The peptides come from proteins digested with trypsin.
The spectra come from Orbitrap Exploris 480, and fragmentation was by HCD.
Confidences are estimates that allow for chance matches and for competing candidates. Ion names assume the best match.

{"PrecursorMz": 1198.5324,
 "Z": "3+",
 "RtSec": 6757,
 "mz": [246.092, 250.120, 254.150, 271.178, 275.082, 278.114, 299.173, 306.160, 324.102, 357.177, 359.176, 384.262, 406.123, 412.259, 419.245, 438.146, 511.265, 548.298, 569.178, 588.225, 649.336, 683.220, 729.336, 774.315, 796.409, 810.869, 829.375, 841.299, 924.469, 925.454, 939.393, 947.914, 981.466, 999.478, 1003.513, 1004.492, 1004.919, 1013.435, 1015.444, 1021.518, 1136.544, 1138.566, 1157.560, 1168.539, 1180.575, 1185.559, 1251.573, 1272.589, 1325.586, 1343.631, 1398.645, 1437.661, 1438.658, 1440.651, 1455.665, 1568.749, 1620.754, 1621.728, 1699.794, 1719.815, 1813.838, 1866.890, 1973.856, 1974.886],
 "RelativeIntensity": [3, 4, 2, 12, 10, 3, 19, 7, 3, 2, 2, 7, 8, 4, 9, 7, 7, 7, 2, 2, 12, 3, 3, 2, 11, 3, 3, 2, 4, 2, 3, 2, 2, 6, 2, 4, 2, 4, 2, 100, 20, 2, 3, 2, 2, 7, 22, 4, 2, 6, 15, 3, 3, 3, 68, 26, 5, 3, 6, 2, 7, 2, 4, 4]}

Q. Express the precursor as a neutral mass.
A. Take the m/z, subtract 1.00728, multiply what remains by 3, and you get 3592.575 Da.

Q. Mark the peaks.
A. 306.160 [y2+], 419.245 [y3+], 649.336 [y5+], 796.409 [y6+], 924.469 [y7+], 1021.518 [y8+], 511.265 [y8++], 1136.544 [y9+], 1251.573 [y10+], 1398.645 [y11+], 1455.665 [y12+], 1568.749 [y13+], 1699.794 [y14+], 1813.838 [y15+], 1973.856 [y16+], 299.173 [b4+], 412.259 [b5+], 999.478 [b10+], 1185.559 [b11+], 1272.589 [b12+], 1343.631 [b13+], 729.336 [b14++], 1620.754 [b15+], 810.869 [b15++], 947.914 [b17++], 1013.435 [b18++], 1003.513 [y8-H2O+], 1004.492 [y8-NH3+], 1437.661 [y12-H2O+], 1438.658 [y12-NH3+], 981.466 [b10-H2O+], 1168.539 [b11-NH3+], 1440.651 [b14-NH3+], 939.393 [b17-NH3++], 1004.919 [b18-NH3++], 271.178 [a4+], 384.262 [a5+], 1157.560 [a11+], 246.092 [int NM], 250.120 [int NY-CO], 275.082 [int C(cam)N], 278.114 [int NY], 324.102 [int YC(cam)], 357.177 [int GAID], 359.176 [int NML], 406.123 [int C(cam)NM], 438.146 [int NYC(cam)]

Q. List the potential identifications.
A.
  GIGAIDDNKDWSANYC(cam)NMLGFDDPQFTELMR | 0.99